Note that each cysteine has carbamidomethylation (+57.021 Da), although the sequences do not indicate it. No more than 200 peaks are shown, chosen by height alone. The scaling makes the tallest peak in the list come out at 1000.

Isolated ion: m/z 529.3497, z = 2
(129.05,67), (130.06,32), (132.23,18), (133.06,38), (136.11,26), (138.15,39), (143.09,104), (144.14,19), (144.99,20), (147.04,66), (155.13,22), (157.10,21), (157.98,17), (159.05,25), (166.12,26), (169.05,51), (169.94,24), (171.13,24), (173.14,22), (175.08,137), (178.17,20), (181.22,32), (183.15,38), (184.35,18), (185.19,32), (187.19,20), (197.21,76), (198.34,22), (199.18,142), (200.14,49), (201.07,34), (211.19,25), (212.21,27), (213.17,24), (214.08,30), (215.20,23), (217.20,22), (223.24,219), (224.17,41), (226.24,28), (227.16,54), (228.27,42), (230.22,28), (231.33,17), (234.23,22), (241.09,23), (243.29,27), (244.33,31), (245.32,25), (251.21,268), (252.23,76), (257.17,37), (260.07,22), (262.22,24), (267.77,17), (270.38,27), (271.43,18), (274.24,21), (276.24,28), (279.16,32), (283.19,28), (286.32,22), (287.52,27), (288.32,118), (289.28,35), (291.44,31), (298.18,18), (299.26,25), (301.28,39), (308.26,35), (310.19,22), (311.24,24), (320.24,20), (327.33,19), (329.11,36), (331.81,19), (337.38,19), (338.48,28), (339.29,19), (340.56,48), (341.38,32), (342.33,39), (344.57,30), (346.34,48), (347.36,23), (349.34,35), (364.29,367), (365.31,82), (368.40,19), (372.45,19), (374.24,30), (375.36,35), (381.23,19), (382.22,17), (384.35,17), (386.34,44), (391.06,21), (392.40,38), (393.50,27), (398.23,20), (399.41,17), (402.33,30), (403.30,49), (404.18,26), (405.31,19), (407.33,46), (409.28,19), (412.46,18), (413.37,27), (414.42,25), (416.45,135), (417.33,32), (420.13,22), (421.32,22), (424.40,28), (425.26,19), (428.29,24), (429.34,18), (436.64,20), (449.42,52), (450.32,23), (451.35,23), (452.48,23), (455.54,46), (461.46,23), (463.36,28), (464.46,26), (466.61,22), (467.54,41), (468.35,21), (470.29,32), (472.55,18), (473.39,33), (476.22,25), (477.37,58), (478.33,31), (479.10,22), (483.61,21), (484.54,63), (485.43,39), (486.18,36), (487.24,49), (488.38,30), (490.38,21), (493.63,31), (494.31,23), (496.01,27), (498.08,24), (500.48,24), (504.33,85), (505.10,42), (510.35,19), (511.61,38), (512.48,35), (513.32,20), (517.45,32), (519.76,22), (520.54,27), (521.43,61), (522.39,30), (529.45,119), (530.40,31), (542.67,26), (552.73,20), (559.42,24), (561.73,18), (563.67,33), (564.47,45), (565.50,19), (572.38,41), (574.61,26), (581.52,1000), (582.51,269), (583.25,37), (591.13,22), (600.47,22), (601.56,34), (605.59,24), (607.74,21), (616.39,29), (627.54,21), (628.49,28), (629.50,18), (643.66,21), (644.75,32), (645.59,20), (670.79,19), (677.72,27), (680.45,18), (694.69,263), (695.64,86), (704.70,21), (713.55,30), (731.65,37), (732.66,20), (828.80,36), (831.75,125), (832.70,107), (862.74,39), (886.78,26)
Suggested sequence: IIHLPPLVR
Confidence: 99%
Other contenders: n/a
Mods: none
Formula: C51H88N14O10
Calculated monoisotopic mass: 1056.6808 Da
Bond coverage: 5 of 8
Order not fixed by the main ion series: P5-L7
Peak identities: 175.08 y1, 199.18 a2, 274.24 y2, 364.29 b3, 365.31 b3 13C, 416.45 y7^2+, 477.37 b4, 581.52 y5, 582.51 y5 13C, 694.69 y6, 695.64 y6 13C, 831.75 y7

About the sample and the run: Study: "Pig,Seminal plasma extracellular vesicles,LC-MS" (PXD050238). The biological material was derived from Sus scrofa domesticus. Sample details: strain: Yorkshire; material: seminal plasma extracellular vesicles; extract: ultracentrifugation-isolated vesicles, urea lysis, FASP trypsin digest. enzyme=trypsin. Acquisition details: instrument Orbitrap Fusion, fragmentation HCD. Fragment tolerance: 0.5 m/z.